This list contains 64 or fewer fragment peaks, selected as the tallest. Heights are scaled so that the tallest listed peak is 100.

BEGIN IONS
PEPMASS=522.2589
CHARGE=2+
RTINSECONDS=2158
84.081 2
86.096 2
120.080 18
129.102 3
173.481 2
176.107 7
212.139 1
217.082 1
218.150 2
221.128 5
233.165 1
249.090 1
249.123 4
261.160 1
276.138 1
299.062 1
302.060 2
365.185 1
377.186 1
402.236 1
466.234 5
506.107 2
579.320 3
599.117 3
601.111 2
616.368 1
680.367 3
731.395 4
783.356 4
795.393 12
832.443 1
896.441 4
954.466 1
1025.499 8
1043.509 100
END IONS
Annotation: 218.150 (y2) | 365.185 (y3) | 466.234 (y4) | 579.320 (y5) | 680.367 (y6) | 795.393 (y7) | 896.441 (y8) | 249.123 (b2) | 954.466 (b8) | 402.236 (y4-CH4SO) | 616.368 (y6-CH4SO) | 731.395 (y7-CH4SO) | 832.443 (y8-CH4SO) | 221.128 (a2) | 1043.509 (parent) | 377.186 (internal-TM[Oxidation]K) | 84.081 (imm(K-NH3)) | 86.096 (imm(L/I)) | 120.080 (imm(F))
Interpretation: FTDTITM[Oxidation]KA
P(correct): 99%
Molecular formula: C45H74N10O16S
Precursor error: +2.6 ppm
Share of listed intensity explained: 81%
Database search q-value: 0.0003
Source protein: Rapamycin-insensitive companion of mTOR (RICTOR, Q6R327)
Neutral mass: 1042.503 Da

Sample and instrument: Sample origin: Homo sapiens. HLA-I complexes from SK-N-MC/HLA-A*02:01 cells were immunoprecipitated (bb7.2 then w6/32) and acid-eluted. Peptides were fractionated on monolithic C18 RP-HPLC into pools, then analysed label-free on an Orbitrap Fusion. Recorded for this sample: run type: fraction series; strain: SK-N-MC expressing HLA-A*02:01; material: cells; health: Ewing sarcoma; treatment: untreated; extract: HLA class I peptides (bb7.2 immunoprecipitation); fraction: 7. There was no protease digestion in this experiment. Source instrument: Orbitrap Fusion.